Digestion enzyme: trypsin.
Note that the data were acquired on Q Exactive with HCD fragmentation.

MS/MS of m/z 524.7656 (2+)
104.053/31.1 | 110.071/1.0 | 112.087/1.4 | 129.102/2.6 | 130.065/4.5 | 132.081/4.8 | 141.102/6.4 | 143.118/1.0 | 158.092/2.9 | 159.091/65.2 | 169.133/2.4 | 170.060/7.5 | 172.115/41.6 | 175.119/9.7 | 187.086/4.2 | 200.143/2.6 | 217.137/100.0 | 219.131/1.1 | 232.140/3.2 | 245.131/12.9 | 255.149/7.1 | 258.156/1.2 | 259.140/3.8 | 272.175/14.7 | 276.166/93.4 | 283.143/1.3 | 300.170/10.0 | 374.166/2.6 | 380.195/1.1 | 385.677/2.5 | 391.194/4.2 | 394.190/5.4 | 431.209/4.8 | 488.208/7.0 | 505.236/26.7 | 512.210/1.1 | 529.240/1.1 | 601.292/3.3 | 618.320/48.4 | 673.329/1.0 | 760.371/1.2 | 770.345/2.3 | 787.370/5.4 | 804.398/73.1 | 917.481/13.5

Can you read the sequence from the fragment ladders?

Taking the precursor at m/z 524.7656 with its charge of 2+, we get a neutral mass of 1047.517 Da.

Beginning at water plus a proton (19.018), read the y ions from the C-terminus:
y1 175.119: +156.101 = R
y2 276.166: +101.047 = T
y3 391.194: +115.028 = D
y4 505.236: +114.042 = N
y5 618.320: +113.084 = L/I
y6 804.398: +186.078 = W
y7 917.481: +113.083 = L/I
What remains between the final y ion and the whole peptide (MH+)? 131.04 = M

Reading the b ions from the N-terminus, with a proton (1.007) as the start:
b2 245.131: +244.124 = a gap consistent with F + P, or L/I + M
b3 431.209: +186.078 = W

The matched sequence, MLWLNDTR, has a theoretical mass of 1047.517 Da. Caveat: nothing in these steps tells L from I.

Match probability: 99%
Ion assignments: 175.119 y1 | 276.166 y2 | 391.194 y3 | 505.236 y4 | 618.320 y5 | 804.398 y6 | 917.481 y7 | 245.131 b2 | 431.209 b3 | 158.092 y1-NH3 | 258.156 y2-H2O | 259.140 y2-NH3 | 374.166 y3-NH3 | 488.208 y4-NH3 | 601.292 y5-NH3 | 787.370 y6-NH3 | 394.190 y6-NH3^2 | 217.137 a2 | 272.175 int(LW-CO) | 300.170 int(LW) | 529.240 int(WLND) | 104.053 immonium M | 112.087 immonium R-NH3 | 159.091 immonium W